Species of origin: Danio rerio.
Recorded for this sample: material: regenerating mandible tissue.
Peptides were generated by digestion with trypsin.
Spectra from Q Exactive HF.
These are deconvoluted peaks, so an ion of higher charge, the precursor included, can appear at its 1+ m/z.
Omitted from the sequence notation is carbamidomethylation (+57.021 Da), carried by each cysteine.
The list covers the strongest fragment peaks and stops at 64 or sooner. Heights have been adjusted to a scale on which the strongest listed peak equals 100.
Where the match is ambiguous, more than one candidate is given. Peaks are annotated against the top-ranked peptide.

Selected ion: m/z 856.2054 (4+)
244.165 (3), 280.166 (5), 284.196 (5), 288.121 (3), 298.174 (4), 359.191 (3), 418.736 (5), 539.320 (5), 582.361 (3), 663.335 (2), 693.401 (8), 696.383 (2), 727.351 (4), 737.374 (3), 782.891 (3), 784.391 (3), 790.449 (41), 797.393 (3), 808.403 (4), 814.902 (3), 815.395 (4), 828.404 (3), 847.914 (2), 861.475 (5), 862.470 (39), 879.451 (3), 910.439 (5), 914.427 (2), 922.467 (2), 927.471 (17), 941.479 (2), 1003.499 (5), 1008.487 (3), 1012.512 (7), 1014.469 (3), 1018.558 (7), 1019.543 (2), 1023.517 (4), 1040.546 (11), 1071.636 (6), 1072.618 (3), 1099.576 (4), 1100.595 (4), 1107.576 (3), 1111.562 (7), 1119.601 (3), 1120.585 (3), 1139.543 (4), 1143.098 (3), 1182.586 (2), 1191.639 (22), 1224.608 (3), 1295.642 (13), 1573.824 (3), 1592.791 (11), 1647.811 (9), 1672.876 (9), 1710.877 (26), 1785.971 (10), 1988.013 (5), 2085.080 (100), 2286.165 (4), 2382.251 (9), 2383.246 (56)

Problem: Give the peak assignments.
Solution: 244.165 [y2 +PK]; 539.320 [y5 +PPT]; 693.401 [y7 +PG]; 790.449 [y8 +P]; 861.475 [y9 +A]; 1071.636 [y11 +PI]; 1573.824 [y15]; 1672.876 [y16 +V]; 1785.971 [y17 +I]; 1988.013 [y19 +SD]; 663.335 [y19^3]; 2085.080 [y20 +P]; 1099.576 [y21^2 +L]; 1143.098 [y22^2 +S]; 2382.251 [y23 +P]; 1191.639 [y23^2]; 284.196 [b3 +VIA]; 582.361 [b6 +INA]; 927.471 [b10]; 1040.546 [b11 +L]; 1224.608 [b24^2]; 910.439 [b10-NH3]; 1023.517 [b11-NH3]; 1119.601 [b12-H2O]; 1120.585 [b12-NH3]; 280.166 [int. LPS-H2O]; 298.174 [int. LPS]

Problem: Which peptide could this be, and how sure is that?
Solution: VIAINAAGCGLPSLPSDIVACRDPIAPPGPPTPK
Probability correct: 99%
Other possibilities: nothing close